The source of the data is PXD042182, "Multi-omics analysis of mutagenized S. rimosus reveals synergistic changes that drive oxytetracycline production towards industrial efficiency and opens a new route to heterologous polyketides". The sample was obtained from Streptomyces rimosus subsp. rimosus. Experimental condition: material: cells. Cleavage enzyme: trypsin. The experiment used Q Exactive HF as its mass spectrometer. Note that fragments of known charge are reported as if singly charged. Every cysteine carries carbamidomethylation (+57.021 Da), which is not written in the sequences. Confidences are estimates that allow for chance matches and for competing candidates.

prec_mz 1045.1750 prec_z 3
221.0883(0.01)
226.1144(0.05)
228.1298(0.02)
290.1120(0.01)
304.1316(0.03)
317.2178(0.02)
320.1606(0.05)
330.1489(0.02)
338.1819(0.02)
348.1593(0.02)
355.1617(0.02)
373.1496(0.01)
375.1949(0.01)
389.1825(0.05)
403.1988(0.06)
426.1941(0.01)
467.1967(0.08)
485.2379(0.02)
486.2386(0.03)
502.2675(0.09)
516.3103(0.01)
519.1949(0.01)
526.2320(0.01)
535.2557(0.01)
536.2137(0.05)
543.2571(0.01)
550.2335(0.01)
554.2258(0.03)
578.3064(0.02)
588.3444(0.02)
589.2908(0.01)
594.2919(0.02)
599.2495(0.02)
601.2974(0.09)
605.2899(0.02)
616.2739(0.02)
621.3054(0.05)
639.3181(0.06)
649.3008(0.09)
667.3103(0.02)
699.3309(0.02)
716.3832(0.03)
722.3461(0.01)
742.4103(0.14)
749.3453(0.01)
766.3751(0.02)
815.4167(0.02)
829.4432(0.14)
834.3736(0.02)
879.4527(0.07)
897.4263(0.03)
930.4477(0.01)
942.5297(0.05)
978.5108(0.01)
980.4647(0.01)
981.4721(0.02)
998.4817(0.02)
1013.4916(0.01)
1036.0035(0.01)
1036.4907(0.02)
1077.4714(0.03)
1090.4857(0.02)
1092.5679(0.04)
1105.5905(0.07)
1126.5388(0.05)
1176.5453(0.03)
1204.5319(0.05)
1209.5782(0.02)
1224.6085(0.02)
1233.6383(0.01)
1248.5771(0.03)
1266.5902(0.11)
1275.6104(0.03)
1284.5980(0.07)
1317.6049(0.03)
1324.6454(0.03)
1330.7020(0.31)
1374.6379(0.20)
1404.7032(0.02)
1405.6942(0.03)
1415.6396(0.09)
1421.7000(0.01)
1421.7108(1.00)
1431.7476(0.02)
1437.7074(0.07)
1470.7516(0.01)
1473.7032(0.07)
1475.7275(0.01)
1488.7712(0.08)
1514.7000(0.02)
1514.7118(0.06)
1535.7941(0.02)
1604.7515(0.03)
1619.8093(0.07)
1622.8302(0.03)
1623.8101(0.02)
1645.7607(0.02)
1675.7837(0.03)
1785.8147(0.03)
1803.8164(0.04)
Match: ALHGAQSTMTQTGMVMGTPQYLSPEQALGK (confidence 99%)
Precursor error: -0.3 ppm
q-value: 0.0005
Protein: non-specific serine/threonine protein kinase (pknB3, A0ABY3Z2U3)
Annotation:
ion	m/z
y3	317.2178
y5	516.3103
y7	742.4103
y8	829.4432
y9	942.5297
y10	1105.5905
y11	1233.6383
y12	1330.7020
y13	1431.7476
y13^2	716.3832
y14	1488.7712
y15	1619.8093
b6	578.3064
b8	766.3751
b9	897.4263
b10	998.4817
b11	1126.5388
b13	1284.5980
b14	1415.6396
b15	1514.7118
b16	1645.7607
b18	1803.8164
y14-H2O	1470.7516
b10-H2O	980.4647
b12-H2O	1209.5782
b12-H2O^2	605.2899
b13-H2O	1266.5902
b18-H2O	1785.8147
PEQ internal	355.1617
PQY internal	389.1825
PQYL internal	502.2675